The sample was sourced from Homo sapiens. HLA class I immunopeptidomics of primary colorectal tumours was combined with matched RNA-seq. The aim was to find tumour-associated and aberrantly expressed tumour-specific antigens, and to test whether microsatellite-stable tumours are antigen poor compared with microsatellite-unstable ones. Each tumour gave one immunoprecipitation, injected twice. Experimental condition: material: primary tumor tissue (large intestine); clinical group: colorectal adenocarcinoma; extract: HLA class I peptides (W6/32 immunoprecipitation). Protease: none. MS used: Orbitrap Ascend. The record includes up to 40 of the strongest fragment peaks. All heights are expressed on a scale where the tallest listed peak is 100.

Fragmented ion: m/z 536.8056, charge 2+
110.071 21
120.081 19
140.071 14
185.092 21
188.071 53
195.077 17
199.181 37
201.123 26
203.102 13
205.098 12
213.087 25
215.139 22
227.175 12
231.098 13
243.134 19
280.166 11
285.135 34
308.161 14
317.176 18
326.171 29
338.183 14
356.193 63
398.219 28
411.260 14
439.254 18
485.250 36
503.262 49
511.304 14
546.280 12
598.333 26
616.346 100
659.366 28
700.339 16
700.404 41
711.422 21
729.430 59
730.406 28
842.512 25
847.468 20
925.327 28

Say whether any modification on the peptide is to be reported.
No modifications to list.

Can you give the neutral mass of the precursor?
Using (m/z − 1.00728) × 2, the mass is 1071.597 Da.

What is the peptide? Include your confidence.
ETIIIFHSL [99%]

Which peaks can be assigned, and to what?
110.071 -> immonium H; 120.081 -> immonium F; 199.181 -> int(II-CO); 201.123 -> y2-H2O; 203.102 -> a2; 213.087 -> b2-H2O; 215.139 -> int(TI); 227.175 -> int(II); 231.098 -> b2; 285.135 -> int(FH); 326.171 -> b3-H2O; 338.183 -> y3-H2O; 356.193 -> y3; 398.219 -> int(IFH); 439.254 -> b4-H2O; 485.250 -> y4-H2O; 503.262 -> y4; 511.304 -> int(IIFH); 598.333 -> y5-H2O; 616.346 -> y5; 711.422 -> y6-H2O; 729.430 -> y6; 842.512 -> y7

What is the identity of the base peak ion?
The peak at m/z 616.346 is the ion y5, which here means the last 5 residues (IFHSL), charge 1+.

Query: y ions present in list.
y3, y4, y5, y6 and y7.